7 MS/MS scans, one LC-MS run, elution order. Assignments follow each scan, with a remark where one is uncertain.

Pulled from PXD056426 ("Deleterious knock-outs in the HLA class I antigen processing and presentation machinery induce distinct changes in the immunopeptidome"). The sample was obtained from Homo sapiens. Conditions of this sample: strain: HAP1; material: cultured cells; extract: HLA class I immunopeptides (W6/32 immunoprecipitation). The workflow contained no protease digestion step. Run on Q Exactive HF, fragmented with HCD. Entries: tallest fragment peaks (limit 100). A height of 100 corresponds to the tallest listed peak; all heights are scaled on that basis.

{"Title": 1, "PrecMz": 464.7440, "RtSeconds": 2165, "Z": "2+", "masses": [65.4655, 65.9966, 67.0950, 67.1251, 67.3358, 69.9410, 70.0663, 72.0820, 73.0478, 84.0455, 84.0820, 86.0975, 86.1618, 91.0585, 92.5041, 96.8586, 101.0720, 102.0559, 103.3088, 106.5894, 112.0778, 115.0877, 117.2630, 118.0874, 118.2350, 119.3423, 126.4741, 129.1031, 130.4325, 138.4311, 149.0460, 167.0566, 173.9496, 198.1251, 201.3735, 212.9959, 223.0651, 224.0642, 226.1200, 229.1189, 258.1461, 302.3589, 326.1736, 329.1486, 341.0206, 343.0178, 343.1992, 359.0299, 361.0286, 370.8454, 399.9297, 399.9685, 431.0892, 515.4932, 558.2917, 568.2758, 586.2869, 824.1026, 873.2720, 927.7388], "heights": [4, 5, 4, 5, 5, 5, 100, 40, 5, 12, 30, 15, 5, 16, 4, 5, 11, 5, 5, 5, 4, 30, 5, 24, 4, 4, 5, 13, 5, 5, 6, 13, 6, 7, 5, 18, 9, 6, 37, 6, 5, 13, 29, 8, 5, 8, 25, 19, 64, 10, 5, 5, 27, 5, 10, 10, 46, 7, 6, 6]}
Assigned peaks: no ion series assigned
Candidate peptides: unknown

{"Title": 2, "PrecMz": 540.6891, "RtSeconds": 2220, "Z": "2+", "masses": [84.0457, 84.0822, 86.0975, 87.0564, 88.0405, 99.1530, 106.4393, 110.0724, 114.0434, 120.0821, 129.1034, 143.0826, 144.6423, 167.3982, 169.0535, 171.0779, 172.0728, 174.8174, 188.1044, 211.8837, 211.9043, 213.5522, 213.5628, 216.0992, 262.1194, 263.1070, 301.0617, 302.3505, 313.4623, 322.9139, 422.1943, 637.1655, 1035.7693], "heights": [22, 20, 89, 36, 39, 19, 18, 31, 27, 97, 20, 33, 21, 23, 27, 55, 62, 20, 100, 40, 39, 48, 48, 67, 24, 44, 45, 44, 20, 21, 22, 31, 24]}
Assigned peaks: no ion series assigned
Candidate peptides: none found

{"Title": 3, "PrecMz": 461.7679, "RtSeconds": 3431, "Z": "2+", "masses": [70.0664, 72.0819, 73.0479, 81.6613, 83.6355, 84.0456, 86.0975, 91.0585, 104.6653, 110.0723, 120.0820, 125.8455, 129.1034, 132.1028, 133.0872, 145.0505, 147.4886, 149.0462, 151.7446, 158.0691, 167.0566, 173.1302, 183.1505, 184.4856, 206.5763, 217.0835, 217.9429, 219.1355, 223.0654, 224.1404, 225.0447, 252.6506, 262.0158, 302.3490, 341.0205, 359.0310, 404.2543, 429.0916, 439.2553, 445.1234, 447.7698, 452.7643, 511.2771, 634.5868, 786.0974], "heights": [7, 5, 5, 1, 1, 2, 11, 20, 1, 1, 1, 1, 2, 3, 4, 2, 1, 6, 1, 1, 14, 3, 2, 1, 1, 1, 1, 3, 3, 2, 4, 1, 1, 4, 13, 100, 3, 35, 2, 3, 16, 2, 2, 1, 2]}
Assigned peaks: no ion series assigned
Candidate peptides: unassigned

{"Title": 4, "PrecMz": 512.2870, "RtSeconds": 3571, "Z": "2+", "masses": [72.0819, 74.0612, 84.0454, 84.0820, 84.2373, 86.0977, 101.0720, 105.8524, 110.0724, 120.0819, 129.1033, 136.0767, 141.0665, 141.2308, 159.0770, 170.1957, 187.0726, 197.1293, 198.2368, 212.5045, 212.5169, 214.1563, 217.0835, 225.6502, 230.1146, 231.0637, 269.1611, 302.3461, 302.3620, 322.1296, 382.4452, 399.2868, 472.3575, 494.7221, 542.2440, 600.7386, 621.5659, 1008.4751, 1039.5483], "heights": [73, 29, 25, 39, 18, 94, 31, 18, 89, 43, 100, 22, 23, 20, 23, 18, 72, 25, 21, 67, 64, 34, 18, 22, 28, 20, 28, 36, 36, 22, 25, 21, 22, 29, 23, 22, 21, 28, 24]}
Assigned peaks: no ion series assigned
Candidate peptides: no confident match

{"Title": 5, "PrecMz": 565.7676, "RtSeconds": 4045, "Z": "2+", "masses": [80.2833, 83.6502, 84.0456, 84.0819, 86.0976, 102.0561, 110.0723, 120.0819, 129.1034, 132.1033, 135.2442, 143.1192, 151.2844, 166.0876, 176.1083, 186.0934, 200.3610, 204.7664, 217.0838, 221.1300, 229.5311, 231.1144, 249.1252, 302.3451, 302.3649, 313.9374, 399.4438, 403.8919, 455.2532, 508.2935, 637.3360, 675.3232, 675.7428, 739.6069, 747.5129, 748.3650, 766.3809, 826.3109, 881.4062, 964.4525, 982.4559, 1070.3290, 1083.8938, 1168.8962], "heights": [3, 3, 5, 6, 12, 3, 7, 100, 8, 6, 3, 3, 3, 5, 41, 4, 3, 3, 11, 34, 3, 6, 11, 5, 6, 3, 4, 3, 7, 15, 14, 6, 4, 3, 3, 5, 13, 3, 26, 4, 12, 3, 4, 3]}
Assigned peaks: no ion series assigned
Candidate peptides: no peptide assigned

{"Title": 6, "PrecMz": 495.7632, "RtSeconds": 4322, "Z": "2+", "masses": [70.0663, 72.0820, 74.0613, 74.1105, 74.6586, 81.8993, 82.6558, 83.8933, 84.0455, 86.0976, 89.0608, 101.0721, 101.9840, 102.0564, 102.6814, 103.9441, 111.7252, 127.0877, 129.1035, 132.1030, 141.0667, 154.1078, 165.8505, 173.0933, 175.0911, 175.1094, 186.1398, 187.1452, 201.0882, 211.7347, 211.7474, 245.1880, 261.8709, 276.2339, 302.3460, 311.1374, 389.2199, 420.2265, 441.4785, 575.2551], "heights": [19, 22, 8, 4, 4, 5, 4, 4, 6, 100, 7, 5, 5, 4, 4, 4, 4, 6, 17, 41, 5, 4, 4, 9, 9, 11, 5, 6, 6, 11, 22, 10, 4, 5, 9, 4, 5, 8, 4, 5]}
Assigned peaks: no ion series assigned
Candidate peptides: not identified

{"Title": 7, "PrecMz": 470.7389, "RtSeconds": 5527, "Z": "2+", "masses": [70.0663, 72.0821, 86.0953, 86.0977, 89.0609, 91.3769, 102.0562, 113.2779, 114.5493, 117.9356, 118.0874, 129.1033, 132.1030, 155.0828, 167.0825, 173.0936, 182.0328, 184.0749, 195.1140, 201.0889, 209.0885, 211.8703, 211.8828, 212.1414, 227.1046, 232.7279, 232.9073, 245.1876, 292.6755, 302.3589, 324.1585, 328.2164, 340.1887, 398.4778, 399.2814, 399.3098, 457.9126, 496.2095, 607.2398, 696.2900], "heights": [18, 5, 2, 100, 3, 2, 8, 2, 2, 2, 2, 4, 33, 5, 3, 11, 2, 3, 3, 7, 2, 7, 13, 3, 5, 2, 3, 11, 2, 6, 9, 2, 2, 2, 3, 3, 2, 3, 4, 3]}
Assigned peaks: no ion series assigned
Candidate peptides: no peptide assigned